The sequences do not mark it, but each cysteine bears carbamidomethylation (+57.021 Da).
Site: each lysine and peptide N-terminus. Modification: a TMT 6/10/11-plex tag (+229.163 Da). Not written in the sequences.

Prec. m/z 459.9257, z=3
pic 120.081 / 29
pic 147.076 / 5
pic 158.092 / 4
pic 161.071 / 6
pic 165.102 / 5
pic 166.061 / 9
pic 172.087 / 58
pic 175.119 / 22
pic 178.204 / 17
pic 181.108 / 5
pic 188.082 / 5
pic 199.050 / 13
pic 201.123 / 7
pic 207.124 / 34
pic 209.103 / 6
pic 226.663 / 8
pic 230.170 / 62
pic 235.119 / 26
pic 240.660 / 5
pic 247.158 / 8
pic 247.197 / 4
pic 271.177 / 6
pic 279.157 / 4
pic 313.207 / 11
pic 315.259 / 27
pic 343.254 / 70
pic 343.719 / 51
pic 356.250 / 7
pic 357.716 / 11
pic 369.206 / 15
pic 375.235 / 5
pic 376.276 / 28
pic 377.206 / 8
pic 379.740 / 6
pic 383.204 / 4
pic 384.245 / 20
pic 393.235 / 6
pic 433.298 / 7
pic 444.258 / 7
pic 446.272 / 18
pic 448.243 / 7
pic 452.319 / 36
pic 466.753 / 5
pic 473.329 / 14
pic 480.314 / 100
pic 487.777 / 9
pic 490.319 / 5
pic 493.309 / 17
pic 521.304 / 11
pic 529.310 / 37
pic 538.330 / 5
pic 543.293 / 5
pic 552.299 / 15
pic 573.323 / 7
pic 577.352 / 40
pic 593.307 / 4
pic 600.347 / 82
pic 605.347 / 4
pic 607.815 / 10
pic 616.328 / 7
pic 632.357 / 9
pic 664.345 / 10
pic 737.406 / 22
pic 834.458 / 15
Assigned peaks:
y1-NH3+	158.092
y1+	175.119
whole tag	230.170
b2++	240.660
y2-NH3+	271.177
a1+	315.259
b1+	343.254
b4++	357.716
y3+	375.235
b5++	393.235
y4+	446.272
a2+	452.319
b6++	466.753
b2+	480.314
y5-CH4SO+	529.310
y5+	593.307
y6-CH4SO+	600.347
y6+	664.345
y7-CH4SO+	737.406
y8-CH4SO+	834.458
Likeliest peptide: LHPHAM(+15.99)ASIR (99%)
PTMs: oxidation on M6
Molecular formula: C57[13C]4H101N18[15N]O15S
Monoisotopic mass: 1376.7550 Da
Mass error: +0.2 ppm
Share of listed intensity explained: 49%
Cleavages seen: 7 of 9
From protein: All-trans-retinol 13,14-reductase (Retsat, Q64FW2)
Protein positions: 543-552
Order taken from the database: P3-H4, S8-I9

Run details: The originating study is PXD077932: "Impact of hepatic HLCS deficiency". The origin of the sample is Mus musculus. Conditions of this sample: run type: fraction series; material: liver; genotype: Hlcs floxed; time: 24 h fasted; tmt mix: eGFP-injected control and iCre-injected Hlcs liver knockout; fraction: 1. The proteins were cleaved with trypsin. Acquired on Orbitrap Fusion Lumos with HCD.